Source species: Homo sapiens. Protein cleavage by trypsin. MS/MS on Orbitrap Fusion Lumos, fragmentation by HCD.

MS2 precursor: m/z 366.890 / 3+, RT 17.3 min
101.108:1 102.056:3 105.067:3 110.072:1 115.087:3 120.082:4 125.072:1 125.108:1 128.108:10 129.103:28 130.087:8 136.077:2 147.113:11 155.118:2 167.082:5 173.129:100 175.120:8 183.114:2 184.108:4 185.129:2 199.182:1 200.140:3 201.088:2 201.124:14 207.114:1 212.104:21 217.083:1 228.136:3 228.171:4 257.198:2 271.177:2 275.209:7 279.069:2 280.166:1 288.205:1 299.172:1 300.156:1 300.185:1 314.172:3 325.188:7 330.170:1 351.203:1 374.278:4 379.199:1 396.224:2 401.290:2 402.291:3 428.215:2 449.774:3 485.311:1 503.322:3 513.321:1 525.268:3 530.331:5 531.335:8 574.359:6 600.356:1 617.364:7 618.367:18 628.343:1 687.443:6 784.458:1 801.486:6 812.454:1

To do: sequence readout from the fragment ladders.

The precursor m/z of 366.890 at charge 3+ translates to a neutral mass of 1097.648 Da.

The y ions, taken from the C-terminus, build up from water plus a proton (19.018):
y1 147.113: +128.095 = K
y2 275.209: +128.096 = K
y3 374.278: +99.069 = V
y4 503.322: +129.044 = E
y5 574.359: +71.037 = A
y6 687.443: +113.084 = L/I
y7 801.486: +114.043 = N
Interval from the last y ion to the full peptide (MH+): 297.17 = a gap of unknown composition

These singly charged ions give only part of the sequence: [gap 297.17]NLAEVKK. L = Leu or Ile.

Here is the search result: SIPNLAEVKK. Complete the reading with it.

297.17: SIP, 297.169 by calculation
Whole peptide: calculated 1097.644 Da, measured 1097.648.

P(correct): 99%
Peak assignments: 101.108 (imm(K)) | 102.056 (imm(E)) | 129.103 (y1-H2O) | 130.087 (y1-NH3) | 147.113 (y1) | 173.129 (a2) | 183.114 (b2-H2O) | 184.108 (internal PN-CO) | 185.129 (internal LA) | 200.140 (internal NL-CO) | 201.088 (internal AE) | 201.124 (b2) | 212.104 (internal PN) | 228.136 (internal NL) | 228.171 (internal VK) | 257.198 (y2-H2O) | 275.209 (y2) | 280.166 (b3-H2O) | 299.172 (internal NLA) | 300.156 (internal AEV) | 300.185 (y8^3) | 314.172 (internal LAE) | 325.188 (internal IPN) | 374.278 (y3) | 396.224 (internal PNLA) | 428.215 (internal NLAE) | 449.774 (y8^2) | 485.311 (y4-H2O) | 503.322 (y4) | 525.268 (internal PNLAE) | 574.359 (y5) | 687.443 (y6) | 784.458 (y7-NH3) | 801.486 (y7)